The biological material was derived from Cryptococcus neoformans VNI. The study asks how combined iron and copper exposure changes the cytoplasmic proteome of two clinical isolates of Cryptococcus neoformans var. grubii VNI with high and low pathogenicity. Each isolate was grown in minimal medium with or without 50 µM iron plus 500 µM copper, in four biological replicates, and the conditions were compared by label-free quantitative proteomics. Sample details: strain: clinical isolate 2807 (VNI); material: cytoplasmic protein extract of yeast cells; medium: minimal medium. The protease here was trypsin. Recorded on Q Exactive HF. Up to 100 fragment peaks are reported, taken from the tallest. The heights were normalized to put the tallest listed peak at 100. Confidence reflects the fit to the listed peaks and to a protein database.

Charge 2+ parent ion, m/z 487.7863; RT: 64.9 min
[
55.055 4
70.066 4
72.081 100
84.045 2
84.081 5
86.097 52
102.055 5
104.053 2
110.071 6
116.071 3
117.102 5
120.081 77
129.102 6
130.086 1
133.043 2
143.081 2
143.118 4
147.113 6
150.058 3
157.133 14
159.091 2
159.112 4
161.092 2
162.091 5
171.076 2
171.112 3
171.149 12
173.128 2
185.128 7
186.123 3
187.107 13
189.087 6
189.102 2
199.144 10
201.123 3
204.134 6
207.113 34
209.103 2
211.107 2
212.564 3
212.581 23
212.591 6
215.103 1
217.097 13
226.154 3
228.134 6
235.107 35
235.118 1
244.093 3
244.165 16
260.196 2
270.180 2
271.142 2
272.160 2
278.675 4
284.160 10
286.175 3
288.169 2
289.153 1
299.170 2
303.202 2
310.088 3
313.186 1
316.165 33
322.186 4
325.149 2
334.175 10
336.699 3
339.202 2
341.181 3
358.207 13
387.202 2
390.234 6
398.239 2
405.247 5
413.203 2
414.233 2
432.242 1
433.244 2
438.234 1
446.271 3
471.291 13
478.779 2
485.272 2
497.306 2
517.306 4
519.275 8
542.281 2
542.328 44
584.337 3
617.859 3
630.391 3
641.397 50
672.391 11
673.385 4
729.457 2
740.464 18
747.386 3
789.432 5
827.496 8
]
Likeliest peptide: FSVVAINPK (0.99)
Theoretical neutral mass: 973.5597 Da | Precursor error: -1.7 ppm | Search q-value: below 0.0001 | Protein's organism: Cryptococcus neoformans | Neutral mass: 973.558 Da
Assignments:
  147.113 y1
  244.165 y2
  358.207 y3
  471.291 y4
  542.328 y5
  641.397 y6
  740.464 y7
  827.496 y8
  235.107 b2
  334.175 b3
  433.244 b4
  129.102 y1-18
  130.086 y1-17
  226.154 y2-18
  341.181 y3-17
  405.247 y8-18(2+)
  217.097 b2-18
  316.165 b3-18
  207.113 a2
  478.779 precursor-18(2+)
  143.118 internal VA-28
  157.133 internal AI-28
  159.112 internal SV-28
  171.112 internal VA
  171.149 internal VV-28
  185.128 internal AI
  187.107 internal SV
  199.144 internal VV
  228.134 internal IN
  270.180 internal VVA
  286.175 internal SVV
  299.170 internal AIN
  398.239 internal VAIN
  70.066 imm(P)
  72.081 imm(V)
  84.081 imm(K-17)
  86.097 imm(L/I)
  120.081 imm(F)
Further peaks fit a co-eluting peptide: ENVLASIAR/2 at m/z 486.78, with b2 244.093, y4 446.271, y5 517.306, y6 630.391, y7 729.457